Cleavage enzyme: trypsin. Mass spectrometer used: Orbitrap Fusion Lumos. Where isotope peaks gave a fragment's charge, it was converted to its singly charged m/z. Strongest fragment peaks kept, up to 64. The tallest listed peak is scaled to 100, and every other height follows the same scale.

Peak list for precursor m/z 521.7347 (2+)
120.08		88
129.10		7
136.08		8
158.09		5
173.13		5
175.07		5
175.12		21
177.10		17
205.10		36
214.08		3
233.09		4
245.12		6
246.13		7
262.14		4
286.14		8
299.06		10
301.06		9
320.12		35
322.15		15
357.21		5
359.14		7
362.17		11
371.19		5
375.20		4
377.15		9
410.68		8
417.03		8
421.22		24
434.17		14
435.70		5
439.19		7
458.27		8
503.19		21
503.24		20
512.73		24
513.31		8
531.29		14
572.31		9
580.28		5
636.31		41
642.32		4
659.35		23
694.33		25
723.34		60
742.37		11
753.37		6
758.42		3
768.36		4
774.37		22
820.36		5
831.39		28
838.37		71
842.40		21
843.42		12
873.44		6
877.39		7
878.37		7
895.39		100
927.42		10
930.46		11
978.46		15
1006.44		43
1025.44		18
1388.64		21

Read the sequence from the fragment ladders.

The precursor at m/z 521.7347 with charge 2+ has a neutral mass of 1041.455 Da.

Take water plus a proton (19.018) as the start and read the y series from the C-terminus:
y1 175.12: +156.10 = R
y2 322.15: +147.03 = M(+15.99)
y3 421.22: +99.07 = V
y5 636.31: +215.09 = a gap that could be N + T, or Q + S
y6 723.34: +87.03 = S
y7 838.37: +115.03 = D
y8 895.39: +57.02 = G
Gap between the last y ion and the whole peptide (MH+): 147.07 = F

The b series goes from the N-terminus, and its starting value is a proton (1.007):
b2 205.10: +204.09 = a gap that could be F + G
b3 320.12: +115.02 = D

From these steps alone: FGDS[215.09]VM(+15.99)R.

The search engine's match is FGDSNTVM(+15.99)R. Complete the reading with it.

Gap 215.09 -> NT (215.091)
The whole peptide comes to 1041.455 Da, against 1041.455 measured.

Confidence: 99%
Fragment ions:
ion	m/z
y8	895.39
imm F	120.08
y7	838.37
y6	723.34
y5	636.31
b2	205.10
b3	320.12
y8-CH4SO	831.39
y3	421.22
parent-H2O^2	512.73
y6-CH4SO	659.35
y7-CH4SO	774.37
y1	175.12
b5-H2O	503.19
a2	177.10
y2	322.15
y5-CH4SO	572.31
y7-H2O^2	410.68
y4-CH4SO	458.27
y8-H2O^2	439.19
y8-NH3	878.37
y8-H2O	877.39
y7-H2O	820.36
y1-NH3	158.09